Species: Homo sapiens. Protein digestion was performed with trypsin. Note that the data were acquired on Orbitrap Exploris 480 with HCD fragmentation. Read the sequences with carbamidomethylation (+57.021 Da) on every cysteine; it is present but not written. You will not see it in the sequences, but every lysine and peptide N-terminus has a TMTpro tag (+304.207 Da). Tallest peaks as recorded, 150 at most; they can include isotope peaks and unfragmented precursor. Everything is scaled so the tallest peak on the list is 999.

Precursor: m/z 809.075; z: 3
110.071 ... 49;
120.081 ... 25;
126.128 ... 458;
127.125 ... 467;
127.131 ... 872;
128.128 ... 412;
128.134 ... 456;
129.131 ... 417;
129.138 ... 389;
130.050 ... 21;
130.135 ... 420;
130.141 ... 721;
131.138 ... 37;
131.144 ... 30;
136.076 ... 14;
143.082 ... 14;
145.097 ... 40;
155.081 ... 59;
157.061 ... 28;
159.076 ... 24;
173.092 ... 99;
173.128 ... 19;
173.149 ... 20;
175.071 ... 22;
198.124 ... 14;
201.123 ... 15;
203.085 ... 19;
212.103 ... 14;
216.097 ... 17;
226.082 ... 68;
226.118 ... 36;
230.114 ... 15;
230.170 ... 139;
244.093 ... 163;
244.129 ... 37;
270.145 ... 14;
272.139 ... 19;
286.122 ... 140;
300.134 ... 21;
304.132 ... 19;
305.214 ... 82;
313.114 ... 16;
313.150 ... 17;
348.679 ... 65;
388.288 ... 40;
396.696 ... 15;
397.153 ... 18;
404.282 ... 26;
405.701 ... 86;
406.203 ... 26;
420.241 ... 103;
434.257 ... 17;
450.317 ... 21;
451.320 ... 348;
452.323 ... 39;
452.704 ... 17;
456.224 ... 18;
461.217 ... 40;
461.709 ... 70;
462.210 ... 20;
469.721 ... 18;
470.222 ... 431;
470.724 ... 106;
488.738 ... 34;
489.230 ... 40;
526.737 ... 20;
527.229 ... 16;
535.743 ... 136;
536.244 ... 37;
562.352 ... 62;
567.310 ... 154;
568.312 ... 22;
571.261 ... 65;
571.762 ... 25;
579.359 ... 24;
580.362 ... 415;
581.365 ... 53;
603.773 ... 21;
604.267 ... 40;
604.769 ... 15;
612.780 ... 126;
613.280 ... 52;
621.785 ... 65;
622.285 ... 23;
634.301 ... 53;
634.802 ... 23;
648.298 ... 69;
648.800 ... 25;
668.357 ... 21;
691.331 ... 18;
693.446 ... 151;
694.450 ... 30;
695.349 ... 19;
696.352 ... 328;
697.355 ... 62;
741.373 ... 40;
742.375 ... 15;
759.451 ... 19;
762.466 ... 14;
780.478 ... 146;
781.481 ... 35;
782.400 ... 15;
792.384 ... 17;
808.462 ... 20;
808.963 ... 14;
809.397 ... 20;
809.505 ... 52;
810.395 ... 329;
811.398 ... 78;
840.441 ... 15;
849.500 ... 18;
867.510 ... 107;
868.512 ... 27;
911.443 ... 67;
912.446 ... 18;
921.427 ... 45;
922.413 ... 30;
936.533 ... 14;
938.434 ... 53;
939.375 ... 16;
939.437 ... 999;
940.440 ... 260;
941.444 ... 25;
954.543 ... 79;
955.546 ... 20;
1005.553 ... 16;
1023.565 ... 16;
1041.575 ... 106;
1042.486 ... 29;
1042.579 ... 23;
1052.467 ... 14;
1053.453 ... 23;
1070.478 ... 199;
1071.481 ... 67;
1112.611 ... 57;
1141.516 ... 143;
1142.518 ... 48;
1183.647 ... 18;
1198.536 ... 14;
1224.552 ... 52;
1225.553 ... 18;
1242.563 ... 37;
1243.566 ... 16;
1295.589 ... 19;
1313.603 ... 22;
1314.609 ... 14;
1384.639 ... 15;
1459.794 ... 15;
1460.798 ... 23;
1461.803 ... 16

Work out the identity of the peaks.
451.320 y(1) +K; 580.362 y(2) +E; 693.446 y(3) +L; 780.478 y(4) +S; 867.510 y(5) +S; 434.257 y(5) 2+; 954.543 y(6) +S; 1041.575 y(7) +S; 1112.611 y(8) +A; 1183.647 y(9) +A; 420.241 b(1) +D; 567.310 b(2) +F; 696.352 b(3) +E; 939.437 b(5) +NE; 1070.478 b(6) +M; 1141.516 b(7) +A; 1242.563 b(8) +T; 1313.603 b(9) +A; 1384.639 b(10) +A; 562.352 y(2)-H2O; 762.466 y(4)-H2O; 849.500 y(5)-H2O; 936.533 y(6)-H2O; 1023.565 y(7)-H2O; 792.384 b(4)-H2O; 921.427 b(5)-H2O; 922.413 b(5)-NH3; 1052.467 b(6)-H2O; 1053.453 b(6)-NH3; 1224.552 b(8)-H2O; 1295.589 b(9)-H2O; 668.357 a(3); 911.443 a(5); 1042.486 a(6); 143.082 internal-AA; 145.097 internal-AT-CO; 155.081 internal-AT-H2O; 157.061 internal-SS-H2O; 159.076 internal-AS; 173.092 internal-AT; 173.128 internal-SL-CO; 175.071 internal-SS; 201.123 internal-SL; 203.085 internal-MA; 212.103 internal-AAS-H2O; 216.097 internal-EN-CO; 226.082 internal-EN-H2O; 226.118 internal-ATA-H2O; 230.114 internal-AAS; 244.093 internal-EN; 244.129 internal-ATA; 286.122 internal-MAT-H2O; 304.132 internal-MAT; 120.081 immonium F; 305.214 intact tag; 126.128 tag reporter; 127.125 tag reporter; 127.131 tag reporter; 128.128 tag reporter; 128.134 tag reporter; 129.131 tag reporter; 129.138 tag reporter; 130.135 tag reporter; 130.141 tag reporter; 131.138 tag reporter; 131.144 tag reporter; 452.323 y(1) 13C; 568.312 b(2) 13C; 581.365 y(2) 13C; 694.450 y(3) 13C; 697.355 b(3) 13C; 781.481 y(4) 13C; 868.512 y(5) 13C; 912.446 a(5) 13C; 940.440 b(5) 13C; 941.444 b(5) 13C2; 955.546 y(6) 13C; 1042.579 y(7) 13C; 1071.481 b(6) 13C; 1142.518 b(7) 13C; 1225.553 b(8)-H2O 13C; 1243.566 b(8) 13C; 1314.609 b(9) 13C

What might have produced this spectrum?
{"DFENEMATAASSSSLEK": "confident"}

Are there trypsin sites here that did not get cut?
No, none.

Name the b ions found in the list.
b1, b2, b3, b5, b6, b7, b8, b9 and b10.